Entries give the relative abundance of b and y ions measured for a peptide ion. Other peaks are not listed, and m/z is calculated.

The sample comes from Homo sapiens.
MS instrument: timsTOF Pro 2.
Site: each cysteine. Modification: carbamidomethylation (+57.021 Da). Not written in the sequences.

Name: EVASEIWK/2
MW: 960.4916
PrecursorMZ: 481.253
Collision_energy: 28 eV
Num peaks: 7
333.192 61 y2+
446.276 37 y3+
575.319 27 y4+
629.314 32 b6+
662.351 85 y5+
733.388 100 y6+
832.456 93 y7+

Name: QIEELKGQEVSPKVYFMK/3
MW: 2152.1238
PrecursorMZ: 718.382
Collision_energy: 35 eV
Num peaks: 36
278.153 40 y2+
371.193 28 b3+
371.211 22 b6++
456.754 100 y7++
500.235 40 b4+
500.270 53 y8++
528.272 33 b9++
549.804 30 y9++
577.806 32 b10++
588.285 54 y4+
613.319 42 b5+
614.326 43 y10++
621.322 36 b11++
669.849 37 b12++
678.355 35 y11++
687.353 31 y5+
706.866 64 y12++
741.414 23 b6+
770.913 38 y13++
783.430 38 b14++
798.436 27 b7+
815.448 30 y6+
827.455 38 y14++
864.962 26 b15++
891.977 34 y15++
912.501 38 y7+
926.494 12 b8+
956.498 90 y16++
999.533 43 y8+
1004.016 36 b17++
1013.040 49 y17++
1055.537 19 b9+
1098.602 6 y9+
1154.605 21 b10+
1227.644 6 y10+
1241.637 24 b11+

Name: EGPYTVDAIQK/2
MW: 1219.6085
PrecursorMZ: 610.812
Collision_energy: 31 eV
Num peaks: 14
275.171 29 y2+
388.255 23 y3+
447.187 4 b4+
459.293 24 y4+
548.235 27 b5+
574.320 45 y5+
647.304 8 b6+
673.388 100 y6+
774.436 63 y7+
833.368 22 b8+
937.499 41 y8+
946.452 19 b9+
1034.552 23 y9+
1091.573 5 y10+

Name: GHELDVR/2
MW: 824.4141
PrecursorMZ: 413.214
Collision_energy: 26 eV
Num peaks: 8
274.187 40 y2+
324.130 11 b3+
389.214 12 y3+
437.214 6 b4+
502.298 16 y4+
552.241 35 b5+
631.341 100 y5+
768.400 6 y6+

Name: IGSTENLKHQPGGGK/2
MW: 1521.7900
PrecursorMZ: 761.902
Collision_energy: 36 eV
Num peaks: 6
258.145 55 b3+
415.230 100 y5+
543.289 48 y6+
602.278 20 b6+
680.347 41 y7+
808.442 40 y8+